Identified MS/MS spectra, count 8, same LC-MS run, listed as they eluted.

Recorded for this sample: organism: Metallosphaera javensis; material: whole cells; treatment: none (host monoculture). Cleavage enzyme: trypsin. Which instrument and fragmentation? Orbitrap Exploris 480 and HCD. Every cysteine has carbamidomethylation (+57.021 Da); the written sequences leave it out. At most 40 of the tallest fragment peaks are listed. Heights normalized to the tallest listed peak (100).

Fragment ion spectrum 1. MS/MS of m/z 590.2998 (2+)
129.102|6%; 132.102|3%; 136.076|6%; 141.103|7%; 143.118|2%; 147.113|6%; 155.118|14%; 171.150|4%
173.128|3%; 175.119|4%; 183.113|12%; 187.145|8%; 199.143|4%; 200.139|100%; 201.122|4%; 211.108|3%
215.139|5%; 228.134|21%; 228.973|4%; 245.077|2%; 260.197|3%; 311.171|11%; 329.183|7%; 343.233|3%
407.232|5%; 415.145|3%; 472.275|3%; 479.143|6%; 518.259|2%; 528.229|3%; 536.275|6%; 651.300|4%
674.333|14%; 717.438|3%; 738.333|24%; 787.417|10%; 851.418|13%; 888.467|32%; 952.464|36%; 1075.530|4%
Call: NITISDEM[Oxidation]IK [99%]
Mass error: -0.2 ppm; Intensity explained: 85%
Labelled peaks: 147.11 -> y1+ | 260.20 -> y2+ | 407.23 -> y3+ | 536.28 -> y4+ | 651.30 -> y5+ | 738.33 -> y6+ | 851.42 -> y7+ | 952.46 -> y8+ | 228.13 -> b2+ | 329.18 -> b3+ | 129.10 -> y1-H2O+ | 343.23 -> y3-CH4SO+ | 472.28 -> y4-CH4SO+ | 518.26 -> y4-H2O+ | 674.33 -> y6-CH4SO+ | 787.42 -> y7-CH4SO+ | 888.47 -> y8-CH4SO+ | 211.11 -> b2-NH3+ | 311.17 -> b3-H2O+ | 200.14 -> a2+ | 173.13 -> internal-IS-CO | 183.11 -> internal-IS-H2O | 187.15 -> internal-IT-CO | 201.12 -> internal-IS | 215.14 -> internal-IT | 245.08 -> internal-DE | 479.14 -> internal-SDEM[Oxidation]

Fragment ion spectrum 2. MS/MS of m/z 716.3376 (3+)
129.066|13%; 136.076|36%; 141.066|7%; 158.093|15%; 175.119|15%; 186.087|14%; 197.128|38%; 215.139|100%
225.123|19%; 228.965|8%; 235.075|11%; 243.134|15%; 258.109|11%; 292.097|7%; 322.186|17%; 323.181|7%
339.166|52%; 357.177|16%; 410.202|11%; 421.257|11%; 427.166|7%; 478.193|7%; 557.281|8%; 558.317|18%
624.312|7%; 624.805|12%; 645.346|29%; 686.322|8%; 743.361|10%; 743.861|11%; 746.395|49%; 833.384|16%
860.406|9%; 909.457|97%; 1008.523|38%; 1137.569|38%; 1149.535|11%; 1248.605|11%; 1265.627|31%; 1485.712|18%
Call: EINASM[Oxidation]GYQEVYTSHVFR [90%]
Mass error: +5.6 ppm; Intensity explained: 86%
Labelled peaks: 175.12 -> y1+ | 322.19 -> y2+ | 421.26 -> y3+ | 558.32 -> y4+ | 645.35 -> y5+ | 323.18 -> y5++ | 746.40 -> y6+ | 909.46 -> y7+ | 1008.52 -> y8+ | 1137.57 -> y9+ | 1265.63 -> y10+ | 1485.71 -> y12+ | 743.36 -> y12++ | 243.13 -> b2+ | 357.18 -> b3+ | 158.09 -> y1-NH3+ | 1248.61 -> y10-NH3+ | 624.31 -> y10-H2O++ | 624.81 -> y10-NH3++ | 225.12 -> b2-H2O+ | 339.17 -> b3-H2O+ | 410.20 -> b4-H2O+ | 215.14 -> a2+ | 186.09 -> internal-NA | 235.08 -> internal-SM[Oxidation] | 258.11 -> internal-QE | 292.10 -> internal-SM[Oxidation]G | 478.19 -> internal-GYQE | 136.08 -> Imm-Y | 743.86 -> y12++ iso1

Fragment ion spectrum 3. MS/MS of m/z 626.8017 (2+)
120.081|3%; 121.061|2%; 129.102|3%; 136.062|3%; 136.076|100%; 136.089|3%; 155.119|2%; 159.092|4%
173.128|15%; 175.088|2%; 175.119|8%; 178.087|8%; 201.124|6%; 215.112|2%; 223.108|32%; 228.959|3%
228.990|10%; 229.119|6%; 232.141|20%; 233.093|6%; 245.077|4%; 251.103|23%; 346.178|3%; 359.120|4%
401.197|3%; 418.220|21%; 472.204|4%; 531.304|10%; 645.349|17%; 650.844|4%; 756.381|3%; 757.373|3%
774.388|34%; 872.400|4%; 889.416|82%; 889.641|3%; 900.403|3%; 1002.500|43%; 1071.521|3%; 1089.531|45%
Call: YSIDENLWGR [99%]
Mass error: +0.4 ppm; Intensity explained: 90%
Labelled peaks: 175.12 -> y1+ | 232.14 -> y2+ | 418.22 -> y3+ | 531.30 -> y4+ | 645.35 -> y5+ | 774.39 -> y6+ | 889.42 -> y7+ | 1002.50 -> y8+ | 1089.53 -> y9+ | 251.10 -> b2+ | 215.11 -> y2-NH3+ | 401.20 -> y3-NH3+ | 756.38 -> y6-H2O+ | 1071.52 -> y9-H2O+ | 233.09 -> b2-H2O+ | 346.18 -> b3-H2O+ | 223.11 -> a2+ | 173.13 -> internal-SI-CO | 201.12 -> internal-SI | 229.12 -> internal-ID | 245.08 -> internal-DE | 359.12 -> internal-DEN | 472.20 -> internal-IDEN | 136.08 -> Imm-Y | 159.09 -> Imm-W

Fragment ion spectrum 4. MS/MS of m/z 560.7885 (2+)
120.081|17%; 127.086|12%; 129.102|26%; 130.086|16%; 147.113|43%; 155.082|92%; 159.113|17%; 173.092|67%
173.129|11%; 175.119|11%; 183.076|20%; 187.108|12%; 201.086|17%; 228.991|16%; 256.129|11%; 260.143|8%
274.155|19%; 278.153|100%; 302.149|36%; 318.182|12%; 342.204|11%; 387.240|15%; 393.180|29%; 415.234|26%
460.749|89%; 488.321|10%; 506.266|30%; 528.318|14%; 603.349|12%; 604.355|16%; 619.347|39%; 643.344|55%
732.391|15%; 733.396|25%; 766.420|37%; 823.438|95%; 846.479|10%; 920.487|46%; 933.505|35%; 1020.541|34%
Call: EAPGFLLDMK [99%]
Mass error: -0.9 ppm; Intensity explained: 78%
Labelled peaks: 147.11 -> y1+ | 278.15 -> y2+ | 393.18 -> y3+ | 506.27 -> y4+ | 619.35 -> y5+ | 766.42 -> y6+ | 823.44 -> y7+ | 920.49 -> y8+ | 460.75 -> y8++ | 201.09 -> b2+ | 129.10 -> y1-H2O+ | 130.09 -> y1-NH3+ | 260.14 -> y2-H2O+ | 183.08 -> b2-H2O+ | 173.09 -> a2+ | 127.09 -> internal-PG-CO | 155.08 -> internal-PG | 302.15 -> internal-PGF | 318.18 -> internal-GFL | 342.20 -> internal-LLD | 415.23 -> internal-PGFL | 528.32 -> internal-PGFLL | 643.34 -> internal-PGFLLD | 120.08 -> Imm-F

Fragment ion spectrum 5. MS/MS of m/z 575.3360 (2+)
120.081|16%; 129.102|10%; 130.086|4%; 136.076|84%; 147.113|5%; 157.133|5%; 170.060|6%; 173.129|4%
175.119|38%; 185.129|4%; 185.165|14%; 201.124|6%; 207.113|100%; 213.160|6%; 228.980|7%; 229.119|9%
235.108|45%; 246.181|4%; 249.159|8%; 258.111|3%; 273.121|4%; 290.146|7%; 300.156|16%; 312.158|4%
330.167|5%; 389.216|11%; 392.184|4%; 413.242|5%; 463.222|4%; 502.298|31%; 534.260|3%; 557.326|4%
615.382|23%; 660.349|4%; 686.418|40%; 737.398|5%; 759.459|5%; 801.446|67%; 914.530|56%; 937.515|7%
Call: VISIYWQLK [90%]
Mass error: -1.7 ppm; Intensity explained: 20%
Labelled peaks: 147.11 -> y1+ | 737.40 -> y5+ | 937.52 -> y7+ | 213.16 -> b2+ | 129.10 -> y1-H2O+ | 130.09 -> y1-NH3+ | 185.17 -> a2+ | 136.08 -> Imm-Y

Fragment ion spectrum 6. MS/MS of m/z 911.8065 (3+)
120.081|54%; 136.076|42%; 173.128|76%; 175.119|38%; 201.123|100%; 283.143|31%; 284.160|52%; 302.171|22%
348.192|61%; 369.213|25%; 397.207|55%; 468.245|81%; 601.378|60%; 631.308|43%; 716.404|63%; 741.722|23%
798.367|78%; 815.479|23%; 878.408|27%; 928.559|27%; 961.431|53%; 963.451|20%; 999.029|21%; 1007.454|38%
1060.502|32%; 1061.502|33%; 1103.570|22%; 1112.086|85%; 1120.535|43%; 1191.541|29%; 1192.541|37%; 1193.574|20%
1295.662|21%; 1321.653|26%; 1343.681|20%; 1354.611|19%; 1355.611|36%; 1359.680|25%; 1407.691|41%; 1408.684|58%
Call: TVFYPEGGGQLGDQGWLLLDGQRVK [90%]
Mass error: +2.0 ppm; Intensity explained: 31%
Labelled peaks: 815.48 -> y7+ | 928.56 -> y8+ | 999.03 -> y19++ | 1112.09 -> y21++ | 201.12 -> b2+ | 348.19 -> b3+ | 1103.57 -> y21-NH3++ | 173.13 -> a2+ | 120.08 -> Imm-F | 136.08 -> Imm-Y

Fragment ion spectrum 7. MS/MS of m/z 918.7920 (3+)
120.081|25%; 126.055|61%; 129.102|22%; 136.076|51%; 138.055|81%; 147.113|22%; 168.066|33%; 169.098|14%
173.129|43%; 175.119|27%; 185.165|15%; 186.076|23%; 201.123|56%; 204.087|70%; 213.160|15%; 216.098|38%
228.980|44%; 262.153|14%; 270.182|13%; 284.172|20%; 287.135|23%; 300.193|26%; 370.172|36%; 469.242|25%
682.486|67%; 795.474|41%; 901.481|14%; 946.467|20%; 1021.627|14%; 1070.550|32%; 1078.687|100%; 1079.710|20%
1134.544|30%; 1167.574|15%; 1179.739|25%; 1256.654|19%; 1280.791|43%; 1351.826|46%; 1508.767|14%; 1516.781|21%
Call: TVVIYESAPDYPYPDKWAEIIER [90%]
Mass error: -1.7 ppm; Intensity explained: 22%
Labelled peaks: 175.12 -> y1+ | 1256.65 -> y10+ | 1516.78 -> y12+ | 946.47 -> y15++ | 201.12 -> b2+ | 300.19 -> b3+ | 287.14 -> y2-NH3+ | 173.13 -> a2+ | 136.08 -> Imm-Y

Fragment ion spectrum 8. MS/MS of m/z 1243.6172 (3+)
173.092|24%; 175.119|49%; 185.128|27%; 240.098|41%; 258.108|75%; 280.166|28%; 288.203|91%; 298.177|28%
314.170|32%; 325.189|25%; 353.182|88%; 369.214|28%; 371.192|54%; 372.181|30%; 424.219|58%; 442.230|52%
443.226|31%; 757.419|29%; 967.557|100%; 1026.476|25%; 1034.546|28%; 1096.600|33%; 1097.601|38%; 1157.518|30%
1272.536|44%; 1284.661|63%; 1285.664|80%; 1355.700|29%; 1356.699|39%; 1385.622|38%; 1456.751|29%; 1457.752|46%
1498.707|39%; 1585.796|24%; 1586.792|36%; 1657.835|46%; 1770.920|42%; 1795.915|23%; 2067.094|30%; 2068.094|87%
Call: TALTLAEYLAFEQDMHVLAILIDMTNYCEALR [90%]
Mass error: -0.1 ppm; Intensity explained: 24%
Labelled peaks: 175.12 -> y1+ | 288.20 -> y2+ | 1026.48 -> y8+ | 1157.52 -> y9+ | 1272.54 -> y10+ | 1385.62 -> y11+ | 1498.71 -> y12+ | 1795.92 -> y15+ | 173.09 -> b2+ | 369.21 -> b4-H2O+ | 314.17 -> internal-LAE